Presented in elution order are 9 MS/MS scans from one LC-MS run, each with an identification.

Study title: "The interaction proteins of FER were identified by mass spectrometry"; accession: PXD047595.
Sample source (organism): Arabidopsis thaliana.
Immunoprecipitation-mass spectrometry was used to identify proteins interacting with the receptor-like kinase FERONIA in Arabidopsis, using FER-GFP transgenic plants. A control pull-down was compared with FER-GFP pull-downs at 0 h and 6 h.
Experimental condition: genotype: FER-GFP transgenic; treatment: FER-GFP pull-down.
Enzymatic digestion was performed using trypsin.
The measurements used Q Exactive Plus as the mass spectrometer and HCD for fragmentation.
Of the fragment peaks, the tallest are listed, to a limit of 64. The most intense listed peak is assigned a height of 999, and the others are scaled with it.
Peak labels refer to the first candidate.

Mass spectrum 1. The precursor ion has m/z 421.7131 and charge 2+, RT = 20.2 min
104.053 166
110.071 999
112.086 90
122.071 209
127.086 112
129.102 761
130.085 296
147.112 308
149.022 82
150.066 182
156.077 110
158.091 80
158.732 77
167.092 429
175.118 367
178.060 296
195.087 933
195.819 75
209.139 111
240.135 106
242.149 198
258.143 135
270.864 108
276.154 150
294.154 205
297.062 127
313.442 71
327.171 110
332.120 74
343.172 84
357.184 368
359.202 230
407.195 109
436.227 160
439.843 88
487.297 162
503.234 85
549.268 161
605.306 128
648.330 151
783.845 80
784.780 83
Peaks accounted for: 147.112 is y1; 276.154 is y2; 407.195 is y3; 549.268 is y5; 648.330 is y6; 195.087 is b2; 294.154 is b3; 436.227 is b5; 129.102 is y1-H2O; 130.085 is y1-NH3; 258.143 is y2-H2O; 167.092 is a2; 242.149 is internal VAA; 104.053 is imm M; 110.071 is imm H
Rank 1: GHVAAMEK
Confidence in the match: 98%
Could also be: none in contention
Calculated mass: 841.4116 Da; Precursor mass error: +0.0 ppm; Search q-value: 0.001

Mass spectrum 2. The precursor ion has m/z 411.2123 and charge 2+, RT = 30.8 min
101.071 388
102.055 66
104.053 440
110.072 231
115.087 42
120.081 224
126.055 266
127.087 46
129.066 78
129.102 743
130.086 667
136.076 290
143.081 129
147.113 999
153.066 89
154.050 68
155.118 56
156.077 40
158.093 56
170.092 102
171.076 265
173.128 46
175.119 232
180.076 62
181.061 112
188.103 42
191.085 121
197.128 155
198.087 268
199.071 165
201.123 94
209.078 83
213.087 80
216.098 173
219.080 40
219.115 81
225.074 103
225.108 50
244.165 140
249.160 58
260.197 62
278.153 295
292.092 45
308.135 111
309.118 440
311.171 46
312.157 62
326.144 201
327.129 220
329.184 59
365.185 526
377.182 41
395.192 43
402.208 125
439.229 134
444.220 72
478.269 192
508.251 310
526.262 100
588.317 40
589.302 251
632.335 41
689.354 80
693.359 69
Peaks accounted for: 147.113 is y1; 278.153 is y2; 365.185 is y3; 478.269 is y4; 693.359 is y6; 216.098 is b2; 129.102 is y1-H2O; 130.086 is y1-NH3; 588.317 is y5-H2O; 589.302 is y5-NH3; 198.087 is b2-H2O; 199.071 is b2-NH3; 326.144 is b3-H2O; 327.129 is b3-NH3; 439.229 is b4-H2O; 526.262 is b5-H2O; 101.071 is a1; 188.103 is a2; 402.208 is parent-H2O++; 173.128 is internal LS-CO; 191.085 is internal SM-CO; 201.123 is internal LS; 219.080 is internal SM; 311.171 is internal SQL-H2O; 329.184 is internal SQL; 104.053 is imm M
Rank 1: QSQLSMK
Confidence in the match: 99%
Could also be: none in contention
Calculated mass: 820.4113 Da; Precursor mass error: -1.5 ppm; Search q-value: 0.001

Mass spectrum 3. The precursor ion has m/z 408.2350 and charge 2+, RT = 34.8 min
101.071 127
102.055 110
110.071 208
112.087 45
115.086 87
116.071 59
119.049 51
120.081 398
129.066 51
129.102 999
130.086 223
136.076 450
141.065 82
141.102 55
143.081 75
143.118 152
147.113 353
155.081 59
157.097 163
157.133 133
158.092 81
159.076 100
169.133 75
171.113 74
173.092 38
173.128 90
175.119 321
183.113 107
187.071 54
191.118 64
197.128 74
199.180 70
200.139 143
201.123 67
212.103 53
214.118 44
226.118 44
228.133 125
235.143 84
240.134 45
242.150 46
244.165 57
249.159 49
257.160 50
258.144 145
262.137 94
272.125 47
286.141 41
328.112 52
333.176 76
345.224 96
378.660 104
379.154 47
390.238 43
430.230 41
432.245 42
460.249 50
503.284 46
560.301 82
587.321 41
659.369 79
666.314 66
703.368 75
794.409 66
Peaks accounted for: 147.113 is y1; 262.137 is y2; 333.176 is y3; 432.245 is y4; 503.284 is y5; 560.301 is y6; 659.369 is y7; 157.097 is b2; 130.086 is y1-NH3; 129.102 is a2; 228.133 is internal VGA; 242.150 is internal AVA; 286.141 is internal VAD
Rank 1: GVVGAVADK
Confidence in the match: 99%
Could also be: none in contention
Calculated mass: 814.4549 Da; Precursor mass error: +0.7 ppm; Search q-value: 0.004

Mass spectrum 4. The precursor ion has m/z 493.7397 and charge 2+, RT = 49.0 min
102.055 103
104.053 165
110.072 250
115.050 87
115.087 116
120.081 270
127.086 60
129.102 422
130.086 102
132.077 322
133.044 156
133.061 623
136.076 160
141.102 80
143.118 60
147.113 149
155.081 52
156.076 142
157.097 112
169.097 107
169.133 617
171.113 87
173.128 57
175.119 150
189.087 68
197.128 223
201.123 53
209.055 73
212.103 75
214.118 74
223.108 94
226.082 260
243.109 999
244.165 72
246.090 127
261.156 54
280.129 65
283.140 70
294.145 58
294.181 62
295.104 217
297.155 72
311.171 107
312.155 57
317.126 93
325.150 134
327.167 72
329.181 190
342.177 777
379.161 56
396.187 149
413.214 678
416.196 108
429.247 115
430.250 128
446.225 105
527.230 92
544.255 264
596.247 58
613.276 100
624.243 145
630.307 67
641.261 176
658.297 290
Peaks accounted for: 133.061 is y1; 329.181 is y3; 243.109 is b2; 342.177 is b3; 413.214 is b4; 544.255 is b5; 658.297 is b6; 115.050 is y1-H2O; 214.118 is y2-H2O; 311.171 is y3-H2O; 312.155 is y3-NH3; 226.082 is b2-NH3; 325.150 is b3-NH3; 396.187 is b4-NH3; 527.230 is b5-NH3; 630.307 is a6; 143.118 is internal VA-CO; 169.133 is internal PV-CO; 171.113 is internal VA; 197.128 is internal PV; 212.103 is internal NP; 246.090 is internal MN; 317.126 is internal AMN; 416.196 is internal VAMN; 104.053 is imm M
Rank 1: NQVAMNPVN
Confidence in the match: 99%
Could also be: none in contention
Calculated mass: 985.4651 Da; Precursor mass error: -0.3 ppm; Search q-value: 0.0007

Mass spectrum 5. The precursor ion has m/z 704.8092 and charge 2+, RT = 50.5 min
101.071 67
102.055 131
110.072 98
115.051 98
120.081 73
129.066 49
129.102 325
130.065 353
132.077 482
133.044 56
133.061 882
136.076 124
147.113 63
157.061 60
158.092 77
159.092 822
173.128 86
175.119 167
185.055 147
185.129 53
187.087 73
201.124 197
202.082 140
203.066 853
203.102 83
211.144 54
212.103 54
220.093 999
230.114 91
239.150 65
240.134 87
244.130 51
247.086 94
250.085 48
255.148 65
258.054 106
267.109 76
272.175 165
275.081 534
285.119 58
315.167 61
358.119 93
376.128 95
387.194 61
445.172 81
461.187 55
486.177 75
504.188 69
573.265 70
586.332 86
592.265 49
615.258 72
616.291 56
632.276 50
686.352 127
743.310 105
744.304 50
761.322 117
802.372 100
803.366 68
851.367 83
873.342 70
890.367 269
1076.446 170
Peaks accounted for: 133.061 is y1; 220.093 is y2; 275.081 is b2; 376.128 is b3; 504.188 is b4; 632.276 is b5; 761.322 is b6; 890.367 is b7; 1076.446 is b8; 115.051 is y1-H2O; 202.082 is y2-H2O; 203.066 is y2-NH3; 315.167 is y3-H2O; 258.054 is b2-NH3; 358.119 is b3-H2O; 486.177 is b4-H2O; 615.258 is b5-NH3; 743.310 is b6-H2O; 744.304 is b6-NH3; 873.342 is b7-NH3; 247.086 is a2; 173.128 is internal IS-CO; 201.124 is internal IS; 212.103 is internal TQ-H2O; 230.114 is internal TQ; 445.172 is internal EEW; 573.265 is internal KEEW; 101.071 is imm Q; 102.055 is imm E; 133.044 is imm C(cam); 159.092 is imm W
Rank 1: NC(cam)TQKEEWISN
Confidence in the match: 99%
Could also be: none in contention
Calculated mass: 1407.6089 Da; Precursor mass error: -3.6 ppm; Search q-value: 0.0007

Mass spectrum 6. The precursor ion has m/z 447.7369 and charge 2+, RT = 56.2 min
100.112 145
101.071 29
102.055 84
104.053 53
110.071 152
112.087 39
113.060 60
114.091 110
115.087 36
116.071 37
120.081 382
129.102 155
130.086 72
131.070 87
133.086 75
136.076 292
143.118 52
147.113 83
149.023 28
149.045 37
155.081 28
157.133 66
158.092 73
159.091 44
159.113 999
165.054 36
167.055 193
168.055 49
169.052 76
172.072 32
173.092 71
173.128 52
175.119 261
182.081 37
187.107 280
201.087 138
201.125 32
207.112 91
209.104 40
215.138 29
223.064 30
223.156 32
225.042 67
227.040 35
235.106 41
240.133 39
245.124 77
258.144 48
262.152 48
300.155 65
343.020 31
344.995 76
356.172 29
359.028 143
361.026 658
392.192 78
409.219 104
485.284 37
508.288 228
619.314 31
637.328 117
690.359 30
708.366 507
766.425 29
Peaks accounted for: 175.119 is y1; 262.152 is y2; 409.219 is y3; 508.288 is y4; 637.328 is y5; 708.366 is y6; 187.107 is b2; 258.144 is b3; 158.092 is y1-NH3; 245.124 is y2-NH3; 392.192 is y3-NH3; 619.314 is y5-H2O; 690.359 is y6-H2O; 240.133 is b3-H2O; 159.113 is a2; 173.092 is internal AE-CO; 201.087 is internal AE; 207.112 is internal FS-CO; 235.106 is internal FS; 300.155 is internal VAE; 102.055 is imm E; 112.087 is imm R-NH3; 120.081 is imm F
Rank 1: SVAEVFSR
Confidence in the match: 99%
Could also be: none in contention
Calculated mass: 893.4607 Da; Precursor mass error: -1.6 ppm; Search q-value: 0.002

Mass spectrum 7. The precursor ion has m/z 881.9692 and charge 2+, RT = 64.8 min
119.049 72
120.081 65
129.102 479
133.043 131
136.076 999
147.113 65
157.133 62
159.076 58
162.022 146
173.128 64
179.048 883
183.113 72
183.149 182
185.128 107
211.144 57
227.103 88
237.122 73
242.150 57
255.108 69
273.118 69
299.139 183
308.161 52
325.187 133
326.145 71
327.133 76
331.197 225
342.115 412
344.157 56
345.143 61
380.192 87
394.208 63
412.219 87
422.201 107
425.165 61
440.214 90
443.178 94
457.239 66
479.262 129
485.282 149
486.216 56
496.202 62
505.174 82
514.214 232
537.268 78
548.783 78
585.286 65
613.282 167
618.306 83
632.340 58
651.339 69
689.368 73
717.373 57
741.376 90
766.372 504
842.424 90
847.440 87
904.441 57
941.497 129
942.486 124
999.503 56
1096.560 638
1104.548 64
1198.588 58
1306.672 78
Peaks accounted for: 147.113 is y1; 331.197 is y3; 618.306 is y6; 717.373 is y7; 942.486 is y9; 999.503 is y10; 1096.560 is y11; 548.783 is y11++; 185.128 is b2; 242.150 is b3; 457.239 is b5; 129.102 is y1-H2O; 325.187 is b4-H2O; 440.214 is b5-NH3; 537.268 is b6-NH3; 157.133 is a2; 255.108 is internal GTN-H2O; 273.118 is internal GTN; 344.157 is internal AGTN; 380.192 is internal PGPQ; 479.262 is internal PGPQV
Rank 1: LAGTNPIPGPQVTADPSK
Confidence in the match: 99%
Could also be: none in contention
Calculated mass: 1761.9261 Da; Precursor mass error: -1.3 ppm; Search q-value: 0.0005

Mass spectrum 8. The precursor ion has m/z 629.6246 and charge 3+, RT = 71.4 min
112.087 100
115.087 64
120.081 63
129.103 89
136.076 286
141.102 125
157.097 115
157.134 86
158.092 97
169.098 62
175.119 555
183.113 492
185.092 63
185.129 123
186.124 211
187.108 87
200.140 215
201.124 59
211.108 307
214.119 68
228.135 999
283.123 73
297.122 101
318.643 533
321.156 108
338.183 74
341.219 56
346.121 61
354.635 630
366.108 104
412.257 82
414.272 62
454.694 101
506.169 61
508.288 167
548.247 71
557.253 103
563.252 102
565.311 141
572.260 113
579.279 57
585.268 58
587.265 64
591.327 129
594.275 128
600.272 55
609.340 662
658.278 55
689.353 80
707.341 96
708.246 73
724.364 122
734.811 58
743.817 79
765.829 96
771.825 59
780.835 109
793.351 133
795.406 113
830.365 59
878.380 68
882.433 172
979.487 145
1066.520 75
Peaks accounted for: 175.119 is y1; 338.183 is y2; 508.288 is y4; 609.340 is y5; 724.364 is y6; 795.406 is y7; 882.433 is y8; 979.487 is y9; 1066.520 is y10; 780.835 is y15++; 830.365 is y16++; 228.135 is b2; 158.092 is y1-NH3; 321.156 is y2-NH3; 591.327 is y5-H2O; 707.341 is y6-NH3; 658.278 is y12-NH3++; 743.817 is y14-NH3++; 771.825 is y15-H2O++; 878.380 is y17-H2O++; 211.108 is b2-NH3; 200.140 is a2; 129.103 is internal VG-CO; 157.097 is internal VG; 183.113 is internal IS-H2O; 185.092 is internal SP; 186.124 is internal NV-CO; 201.124 is internal IS; 214.119 is internal NV; 112.087 is imm R-NH3; 136.076 is imm Y
Rank 1: LNVGGNDISPSADTGLYR with a calcium ion in place of two protons (+37.947 Da) (unlocalised)
Confidence in the match: 90%
Could also be: none in contention

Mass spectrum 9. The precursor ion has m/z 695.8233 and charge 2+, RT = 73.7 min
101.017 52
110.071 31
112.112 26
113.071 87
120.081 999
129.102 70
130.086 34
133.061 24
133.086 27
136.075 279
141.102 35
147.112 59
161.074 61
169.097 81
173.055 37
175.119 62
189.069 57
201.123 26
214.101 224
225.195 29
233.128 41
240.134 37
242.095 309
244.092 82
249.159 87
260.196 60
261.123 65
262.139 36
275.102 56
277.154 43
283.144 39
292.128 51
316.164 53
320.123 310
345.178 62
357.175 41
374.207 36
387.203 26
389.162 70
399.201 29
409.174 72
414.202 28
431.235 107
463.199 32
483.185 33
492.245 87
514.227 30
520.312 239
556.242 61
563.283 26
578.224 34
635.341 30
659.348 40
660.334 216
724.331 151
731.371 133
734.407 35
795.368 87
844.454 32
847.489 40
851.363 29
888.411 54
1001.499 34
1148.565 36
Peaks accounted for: 147.112 is y1; 262.139 is y2; 409.174 is y3; 556.242 is y4; 724.331 is y6; 795.368 is y7; 173.055 is b2; 320.123 is b3; 483.185 is b4; 129.102 is y1-H2O; 130.086 is y1-NH3; 345.178 is y3-CH4SO; 492.245 is y4-CH4SO; 563.283 is y5-CH4SO; 660.334 is y6-CH4SO; 731.371 is y7-CH4SO; 844.454 is y8-CH4SO; 292.128 is a3; 141.102 is internal AP-CO; 169.097 is internal AP; 240.134 is internal APA; 249.159 is internal YI-CO; 277.154 is internal YI; 316.164 is internal PAF; 387.203 is internal APAF; 463.199 is internal PAFM(ox); 578.224 is internal PAFM(ox)D; 120.081 is imm F; 136.075 is imm Y
Rank 1: DGFYIAPAFM(ox)DK
Confidence in the match: 99%
Could also be: none in contention
Calculated mass: 1389.6275 Da; Precursor mass error: +3.3 ppm; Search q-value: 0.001